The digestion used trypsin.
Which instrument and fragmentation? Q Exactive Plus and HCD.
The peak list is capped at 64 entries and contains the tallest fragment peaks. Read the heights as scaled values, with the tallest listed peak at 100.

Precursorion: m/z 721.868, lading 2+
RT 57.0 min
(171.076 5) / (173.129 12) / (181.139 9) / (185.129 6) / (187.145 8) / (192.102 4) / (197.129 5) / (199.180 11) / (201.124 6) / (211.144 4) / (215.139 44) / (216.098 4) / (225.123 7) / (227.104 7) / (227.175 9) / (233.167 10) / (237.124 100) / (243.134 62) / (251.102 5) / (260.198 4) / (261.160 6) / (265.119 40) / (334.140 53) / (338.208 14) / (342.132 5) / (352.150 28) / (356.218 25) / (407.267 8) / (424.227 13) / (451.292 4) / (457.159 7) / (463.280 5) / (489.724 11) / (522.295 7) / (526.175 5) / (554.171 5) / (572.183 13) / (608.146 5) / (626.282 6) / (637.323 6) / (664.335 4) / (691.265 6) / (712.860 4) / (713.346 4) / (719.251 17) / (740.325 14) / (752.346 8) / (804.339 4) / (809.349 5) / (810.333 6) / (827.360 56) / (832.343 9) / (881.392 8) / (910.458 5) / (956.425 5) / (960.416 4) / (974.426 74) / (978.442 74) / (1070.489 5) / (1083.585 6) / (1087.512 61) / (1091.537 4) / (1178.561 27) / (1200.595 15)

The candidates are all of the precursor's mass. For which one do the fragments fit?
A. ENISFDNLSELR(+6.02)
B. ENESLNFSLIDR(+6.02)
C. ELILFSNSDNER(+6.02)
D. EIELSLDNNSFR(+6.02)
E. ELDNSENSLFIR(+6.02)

(C)
Series b and y, matched ions: 1 for A, 1 for B, 10 for C, 3 for D and 3 for E.

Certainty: 99%
Peak assignments: 181.139 -> y1+, 424.227 -> y3+, 626.282 -> y5+, 740.325 -> y6+, 827.360 -> y7+, 974.426 -> y8+, 1087.512 -> y9+, 1200.595 -> y10+, 243.134 -> b2+, 356.218 -> b3+, 809.349 -> y7-H2O+, 810.333 -> y7-NH3+, 956.425 -> y8-H2O+, 1070.489 -> y9-NH3+, 225.123 -> b2-H2O+, 338.208 -> b3-H2O+, 451.292 -> b4-H2O+, 215.139 -> a2+, 712.860 -> prec-H2O++, 713.346 -> prec-NH3++, 199.180 -> internal LI-CO, 227.175 -> internal LI, 233.167 -> internal LF-CO, 261.160 -> internal LF